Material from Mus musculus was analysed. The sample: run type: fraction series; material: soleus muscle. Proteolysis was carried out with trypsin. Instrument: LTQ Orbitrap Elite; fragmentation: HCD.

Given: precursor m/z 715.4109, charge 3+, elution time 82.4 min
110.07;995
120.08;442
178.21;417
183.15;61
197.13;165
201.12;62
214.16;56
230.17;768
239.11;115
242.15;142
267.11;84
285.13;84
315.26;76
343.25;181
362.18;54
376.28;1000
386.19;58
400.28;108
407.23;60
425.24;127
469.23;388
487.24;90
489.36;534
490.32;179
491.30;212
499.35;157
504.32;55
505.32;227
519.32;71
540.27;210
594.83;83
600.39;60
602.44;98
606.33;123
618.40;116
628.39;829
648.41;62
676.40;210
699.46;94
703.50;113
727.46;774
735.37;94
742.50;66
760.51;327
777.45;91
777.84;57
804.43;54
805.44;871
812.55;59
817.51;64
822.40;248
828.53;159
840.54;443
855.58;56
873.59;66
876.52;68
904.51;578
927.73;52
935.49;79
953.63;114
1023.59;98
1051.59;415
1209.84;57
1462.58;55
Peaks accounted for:
ion	m/z
y1 +K(tmt)	376.28
y2 +D	491.30
y3 +D	606.33
y4 +E	735.37
y5 +S	822.40
y6 +L	935.49
b2 +(tmt)-GL	400.28
b3 +V	499.35
b4 +E	628.39
b5 +V	727.46
b6 +I	840.54
b7 +I	953.63
a4	600.39
a6	812.55
intact tag	230.17
Shortlist:
1. (tmt)-GLVEVIIQQLSEDDK(tmt) 98%
Formula: C89[13C]8H164N20[15N]2O31
Precursor error: -1.5 ppm
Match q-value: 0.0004
Taxon: Mus musculus
Stretches of unproven order: G1-L2